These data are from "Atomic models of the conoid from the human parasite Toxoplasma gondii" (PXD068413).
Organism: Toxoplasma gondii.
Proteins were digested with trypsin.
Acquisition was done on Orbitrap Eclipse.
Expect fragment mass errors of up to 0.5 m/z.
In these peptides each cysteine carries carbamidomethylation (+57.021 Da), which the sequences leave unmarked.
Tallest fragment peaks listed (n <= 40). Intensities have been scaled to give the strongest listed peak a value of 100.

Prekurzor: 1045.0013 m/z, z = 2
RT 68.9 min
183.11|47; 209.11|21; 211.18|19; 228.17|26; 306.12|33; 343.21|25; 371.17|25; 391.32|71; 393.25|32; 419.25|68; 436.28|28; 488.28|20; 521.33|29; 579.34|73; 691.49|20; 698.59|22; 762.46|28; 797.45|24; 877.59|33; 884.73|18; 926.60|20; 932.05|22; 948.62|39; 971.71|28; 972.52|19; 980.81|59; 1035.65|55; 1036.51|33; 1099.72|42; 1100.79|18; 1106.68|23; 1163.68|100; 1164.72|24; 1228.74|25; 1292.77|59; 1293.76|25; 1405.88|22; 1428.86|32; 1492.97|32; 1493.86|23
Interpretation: EPPLCSLEGASADAAVQM[+15.9949]VK
Assignment confidence: almost certain, 99%
Mods: oxidation on M18; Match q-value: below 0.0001; From protein: Transmembrane protein (TGME49_226710, S8F0Z6); Species: Toxoplasma gondii; Measured neutral mass: 2087.988 Da
Assignments:
| m/z | ion |
|---|---|
| 209.11 | b2-H2O |
| 393.25 | y3 |
| 419.25 | b4-H2O |
| 521.33 | y4 |
| 579.34 | b5-H2O |
| 691.49 | y6 |
| 762.46 | y7 |
| 797.45 | b7 |
| 877.59 | y8 |
| 926.60 | b8 |
| 932.05 | y18++ |
| 948.62 | y9 |
| 971.71 | y19-H2O++ |
| 980.81 | y19++ |
| 1035.65 | y10 |
| 1106.68 | y11 |
| 1163.68 | y12 |
| 1164.72 | y12 M+1 |
| 1292.77 | y13 |
| 1293.76 | y13 M+1 |
| 1405.88 | y14 |
| 1492.97 | y15 |
| 1493.86 | y15 M+1 |